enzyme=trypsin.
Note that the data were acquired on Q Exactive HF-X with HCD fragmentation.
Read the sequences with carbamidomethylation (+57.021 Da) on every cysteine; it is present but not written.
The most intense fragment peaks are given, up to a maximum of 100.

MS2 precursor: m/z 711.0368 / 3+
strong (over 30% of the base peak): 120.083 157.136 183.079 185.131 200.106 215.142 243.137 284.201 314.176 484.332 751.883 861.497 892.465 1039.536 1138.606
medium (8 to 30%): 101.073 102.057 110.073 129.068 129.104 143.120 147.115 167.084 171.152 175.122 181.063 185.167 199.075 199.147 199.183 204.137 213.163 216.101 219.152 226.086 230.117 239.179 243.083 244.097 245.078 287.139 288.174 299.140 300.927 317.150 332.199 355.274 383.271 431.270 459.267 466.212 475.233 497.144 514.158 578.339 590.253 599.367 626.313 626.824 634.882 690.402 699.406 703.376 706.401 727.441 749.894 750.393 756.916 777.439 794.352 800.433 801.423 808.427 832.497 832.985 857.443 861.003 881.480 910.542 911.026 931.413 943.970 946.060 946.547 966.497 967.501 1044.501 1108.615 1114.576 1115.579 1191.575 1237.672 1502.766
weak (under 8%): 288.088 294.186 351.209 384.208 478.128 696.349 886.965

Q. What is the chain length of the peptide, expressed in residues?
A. 19 amino acid residues.

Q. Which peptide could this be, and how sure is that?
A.
1) AQSTQIPTLFIHGFN(deam)GNER (98%)

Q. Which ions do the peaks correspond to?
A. Q immonium 101.07; E immonium 102.06; H immonium 110.07; F immonium 120.08; y1 175.12; b2-17 183.08; b2 200.11; b3 287.14; int QST-18 299.14; int QST 317.15; int PTLF 459.27; y8^2+ 466.21; y4 475.23; y13^2+ 751.88; y7 794.35; y14^2+ 808.43; b16^2+ 857.44; y8 931.41; y17^2+ 966.50; y9 1044.50; y10 1191.58; y13 1502.77

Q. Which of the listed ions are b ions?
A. b2, b3 and b16.

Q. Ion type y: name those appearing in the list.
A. y1, y4, y7, y8, y9, y10, y13, y14 and y17.

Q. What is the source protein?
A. Alpha/beta hydrolase (BTBSAS_10159, A0A1D2K056, Brochothrix thermosphacta), residues 34 to 52.

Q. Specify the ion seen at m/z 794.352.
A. For m/z 794.352, the assignment is y7: the last 7 residues (GFNGNER), charge 1+.